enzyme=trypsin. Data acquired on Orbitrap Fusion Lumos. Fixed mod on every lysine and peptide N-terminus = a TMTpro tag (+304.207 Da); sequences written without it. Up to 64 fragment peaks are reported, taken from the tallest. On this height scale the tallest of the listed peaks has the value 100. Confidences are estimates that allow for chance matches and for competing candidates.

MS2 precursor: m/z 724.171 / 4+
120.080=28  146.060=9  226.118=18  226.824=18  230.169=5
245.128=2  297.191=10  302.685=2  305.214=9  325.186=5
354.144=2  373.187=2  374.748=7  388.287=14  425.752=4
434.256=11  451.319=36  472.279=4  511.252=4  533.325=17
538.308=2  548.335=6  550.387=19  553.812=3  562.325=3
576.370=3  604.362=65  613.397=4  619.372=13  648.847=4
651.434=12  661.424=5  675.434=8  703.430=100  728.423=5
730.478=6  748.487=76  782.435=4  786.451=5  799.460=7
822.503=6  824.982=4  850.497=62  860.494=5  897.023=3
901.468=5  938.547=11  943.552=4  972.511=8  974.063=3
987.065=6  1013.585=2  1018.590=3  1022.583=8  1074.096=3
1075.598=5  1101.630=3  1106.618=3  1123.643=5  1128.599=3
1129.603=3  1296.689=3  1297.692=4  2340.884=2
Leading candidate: EVAVFPAGVADKYW(kyn)PTVK, 90%
Molecular formula: C118[13C]21H216N24[15N]6O35; Theoretical neutral mass: 2892.6571 Da; Explained intensity: 78%; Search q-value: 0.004; Observed mass: 2892.655 Da; Residues the ladder does not order: G8-V9, D11-K12, Y13-W14
Ion assignments: Imm-F at 120.080, internal-PAG at 226.118, internal-FP at 245.128, whole tag at 305.214, internal-PAGV at 325.186, internal-YW(kyn) at 354.144, internal-FPAG at 373.187, y4^2+ at 374.748, b1 at 434.256, y1 at 451.319, internal-PAGVAD at 511.252, b2 at 533.325, internal-DK at 548.335, y2 at 550.387, a3 at 576.370, b3 at 604.362, internal-ADK at 619.372, y3 at 651.434, a4 at 675.434, b4 at 703.430, y4-18 at 730.478, y4 at 748.487, internal-ADKY at 782.435, internal-KYW(kyn) at 786.451, a5 at 822.503, y8^2+ at 824.982, b5 at 850.497, y9^2+ at 860.494, b12^2+ at 897.023, internal-DKYW(kyn) at 901.468, y12^2+ at 974.063, y13-18^2+ at 1013.585, b7 at 1018.590, y13^2+ at 1022.583, y6 at 1101.630